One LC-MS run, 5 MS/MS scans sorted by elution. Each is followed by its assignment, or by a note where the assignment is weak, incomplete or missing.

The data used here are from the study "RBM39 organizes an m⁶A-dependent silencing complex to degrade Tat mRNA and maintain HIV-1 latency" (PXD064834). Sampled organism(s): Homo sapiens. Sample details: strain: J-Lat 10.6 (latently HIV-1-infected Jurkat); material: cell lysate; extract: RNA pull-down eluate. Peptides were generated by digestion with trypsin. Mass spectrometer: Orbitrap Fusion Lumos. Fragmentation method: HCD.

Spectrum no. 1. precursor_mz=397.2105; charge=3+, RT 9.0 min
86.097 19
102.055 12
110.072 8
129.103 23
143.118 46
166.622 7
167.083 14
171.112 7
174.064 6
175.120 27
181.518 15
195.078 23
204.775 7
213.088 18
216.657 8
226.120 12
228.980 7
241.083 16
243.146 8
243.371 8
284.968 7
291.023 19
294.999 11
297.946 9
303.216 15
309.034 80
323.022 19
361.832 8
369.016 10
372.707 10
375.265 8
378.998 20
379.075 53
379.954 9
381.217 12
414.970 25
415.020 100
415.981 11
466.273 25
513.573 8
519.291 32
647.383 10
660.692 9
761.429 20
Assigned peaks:
- 175.120: y1 +R
- 303.216: y2 +K
- 519.291: y4 +SE
- 647.383: y5 +K
- 761.429: y6 +N
- 381.217: y6 2+
- 466.273: y8 2+ +GI
- 372.707: y6-NH3 2+
- 241.083: b2-H2O
- 102.055: a1
- 86.097: imm(L/I)
Interpretation: EEGINKSEKR
Estimated confidence: 0.99
Alternative assignments: none in contention
Chemical formula: C48H84N16O19 | Mass error: -0.2 ppm | Backbone bonds with an ion: 6 of 9 | From protein: Poly [ADP-ribose] polymerase 1 (PARP1, P09874) | Residues the ladder does not order: G3-I4, S7-E8

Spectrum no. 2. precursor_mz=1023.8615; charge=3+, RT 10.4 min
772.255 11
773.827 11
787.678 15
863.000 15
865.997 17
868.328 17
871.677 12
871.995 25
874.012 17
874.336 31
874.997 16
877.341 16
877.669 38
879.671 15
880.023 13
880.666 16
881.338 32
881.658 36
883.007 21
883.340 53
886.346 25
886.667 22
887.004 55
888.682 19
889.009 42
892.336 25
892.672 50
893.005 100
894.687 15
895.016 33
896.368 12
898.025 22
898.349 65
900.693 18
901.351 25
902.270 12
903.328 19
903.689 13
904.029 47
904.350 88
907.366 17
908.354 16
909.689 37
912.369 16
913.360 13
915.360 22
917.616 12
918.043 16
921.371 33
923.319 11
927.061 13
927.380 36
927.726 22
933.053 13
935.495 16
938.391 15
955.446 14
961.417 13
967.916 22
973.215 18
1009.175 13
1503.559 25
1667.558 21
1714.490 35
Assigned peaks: none made
Interpretation: unidentified

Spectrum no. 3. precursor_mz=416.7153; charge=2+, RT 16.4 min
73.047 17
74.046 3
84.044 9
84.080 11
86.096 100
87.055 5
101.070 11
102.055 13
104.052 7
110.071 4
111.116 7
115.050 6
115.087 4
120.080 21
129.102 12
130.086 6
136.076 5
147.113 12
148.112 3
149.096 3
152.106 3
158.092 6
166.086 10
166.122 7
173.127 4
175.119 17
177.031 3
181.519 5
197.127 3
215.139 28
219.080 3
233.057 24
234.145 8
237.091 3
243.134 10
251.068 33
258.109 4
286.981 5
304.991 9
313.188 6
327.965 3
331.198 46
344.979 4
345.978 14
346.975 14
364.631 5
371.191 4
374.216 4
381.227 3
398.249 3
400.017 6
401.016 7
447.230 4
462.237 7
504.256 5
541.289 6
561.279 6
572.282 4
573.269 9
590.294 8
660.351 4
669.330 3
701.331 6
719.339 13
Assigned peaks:
- 147.113: y1 +K
- 234.145: y2 +S
- 331.198: y3 +P
- 462.237: y4 +M
- 590.294: y5 +Q
- 719.339: y6 +E
- 243.134: b2 +LE
- 371.191: b3 +Q
- 129.102: y1-H2O
- 130.086: y1-NH3
- 313.188: y3-H2O
- 572.282: y5-H2O
- 573.269: y5-NH3
- 701.331: y6-H2O
- 215.139: a2
- 258.109: int EQ
- 84.044: imm(E-H2O)
- 84.080: imm(K-NH3)
- 86.096: imm(L/I)
- 101.070: imm(Q)
- 102.055: imm(E)
- 104.052: imm(M)
Interpretation: LEQMPSK
Estimated confidence: 0.99
Alternative assignments: none in contention
Chemical formula: C35H61N9O12S | Mass error: +0.0 ppm | Backbone bonds with an ion: 6 of 6 | From protein: Poly [ADP-ribose] polymerase 1 (PARP1, P09874) | Residues the ladder does not order: none

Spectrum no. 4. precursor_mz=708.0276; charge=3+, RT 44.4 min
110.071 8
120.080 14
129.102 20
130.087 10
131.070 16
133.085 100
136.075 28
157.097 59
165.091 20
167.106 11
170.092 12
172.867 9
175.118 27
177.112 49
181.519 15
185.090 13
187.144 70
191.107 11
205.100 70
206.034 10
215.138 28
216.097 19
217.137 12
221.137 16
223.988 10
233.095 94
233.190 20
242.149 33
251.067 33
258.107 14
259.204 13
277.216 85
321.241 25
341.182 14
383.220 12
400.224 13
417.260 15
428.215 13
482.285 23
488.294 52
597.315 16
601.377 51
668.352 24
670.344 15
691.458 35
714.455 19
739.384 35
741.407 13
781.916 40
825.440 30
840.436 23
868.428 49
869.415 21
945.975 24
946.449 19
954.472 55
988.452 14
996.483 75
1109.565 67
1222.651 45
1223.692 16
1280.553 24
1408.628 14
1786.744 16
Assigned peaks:
- 175.118: y1 +R
- 417.260: y3 +KN
- 488.294: y4 +A
- 601.377: y5 +I
- 714.455: y6 +L
- 954.472: y15 2+
- 215.138: b2 +TL
- 988.452: b8
- 1280.553: b10 +YE
- 1408.628: b11 +Q
- 400.224: y3-NH3
- 945.975: y15-NH3 2+
- 187.144: a2
- 136.075: imm(Y)
Interpretation: TLNDMRQEYEQLIAKNR
Estimated confidence: 0.99
Alternative assignments: none in contention
Chemical formula: C89H148N28O30S | Mass error: -1.3 ppm | Backbone bonds with an ion: 8 of 16 | From protein: Keratin, type I cytoskeletal 9 (KRT9, P35527) | Residues the ladder does not order: T1-L2, N3-E8, Y9-E10, K15-N16
Likely also present: TMIQSPSGVILQEAADVHAR [z=3] - b2 233.095, y4 482.285, y7 739.384, y8 868.428, y9 996.483, y10 1109.565, y11 1222.651

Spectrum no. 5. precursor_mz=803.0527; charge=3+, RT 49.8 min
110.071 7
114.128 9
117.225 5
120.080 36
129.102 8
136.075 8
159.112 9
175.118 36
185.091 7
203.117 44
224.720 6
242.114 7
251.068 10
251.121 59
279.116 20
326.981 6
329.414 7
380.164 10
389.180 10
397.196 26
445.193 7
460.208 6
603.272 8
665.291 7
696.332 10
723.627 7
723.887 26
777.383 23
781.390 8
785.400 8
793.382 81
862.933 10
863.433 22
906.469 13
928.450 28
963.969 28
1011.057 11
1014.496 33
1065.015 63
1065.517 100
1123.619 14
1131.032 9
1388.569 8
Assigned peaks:
- 175.118: y1 +R
- 696.332: y6
- 793.382: y7 +P
- 397.196: y7 2+
- 906.469: y8 +I
- 723.887: y13 2+
- 781.390: y14 2+ +D
- 862.933: y15 2+ +Y
- 963.969: y17 2+ +AM
- 1014.496: y18 2+ +T
- 1065.015: y19 2+ +T
- 279.116: b2 +FM
- 380.164: b3 +T
- 928.450: b17 2+
- 251.121: a2
- 242.114: int PGS
- 120.080: imm(F)
- 136.075: imm(Y)
- 1065.517: y19 2+ iso1
Interpretation: FMTTAMYDAREAIIPGSVYDR
Estimated confidence: 0.99
Alternative assignments: none in contention
Chemical formula: C106H163N27O33S2 | Mass error: +0.6 ppm | Backbone bonds with an ion: 11 of 20 | From protein: Regulator of nonsense transcripts 1 (UPF1, Q92900) | Residues the ladder does not order: F1-M2, A5-M6, A9-I13, G16-S17, V18-D20